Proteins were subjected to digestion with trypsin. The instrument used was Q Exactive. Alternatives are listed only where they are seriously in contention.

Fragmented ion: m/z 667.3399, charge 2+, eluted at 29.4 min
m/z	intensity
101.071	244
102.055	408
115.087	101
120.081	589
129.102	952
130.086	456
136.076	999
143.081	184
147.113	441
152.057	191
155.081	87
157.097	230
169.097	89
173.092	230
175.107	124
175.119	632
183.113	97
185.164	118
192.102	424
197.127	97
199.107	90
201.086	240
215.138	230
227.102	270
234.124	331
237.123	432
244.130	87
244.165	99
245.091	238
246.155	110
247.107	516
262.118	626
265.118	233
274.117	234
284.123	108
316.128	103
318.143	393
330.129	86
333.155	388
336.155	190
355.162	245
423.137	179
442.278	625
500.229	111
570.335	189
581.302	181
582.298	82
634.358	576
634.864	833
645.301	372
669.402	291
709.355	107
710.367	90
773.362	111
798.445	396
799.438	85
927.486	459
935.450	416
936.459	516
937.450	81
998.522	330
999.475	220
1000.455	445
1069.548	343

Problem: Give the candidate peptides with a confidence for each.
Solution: YTAAEEVQPVAR (confident)

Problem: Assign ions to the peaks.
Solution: 101.071: immonium Q, 102.055: immonium E, 136.076: immonium Y, 175.119: y1, 237.123: a2, 244.130: internal TAA, 246.155: y2, 247.107: b2-H2O, 265.118: b2, 318.143: b3-H2O, 330.129: internal AEE, 336.155: b3, 442.278: y4, 570.335: y5, 669.402: y6, 798.445: y7, 927.486: y8, 998.522: y9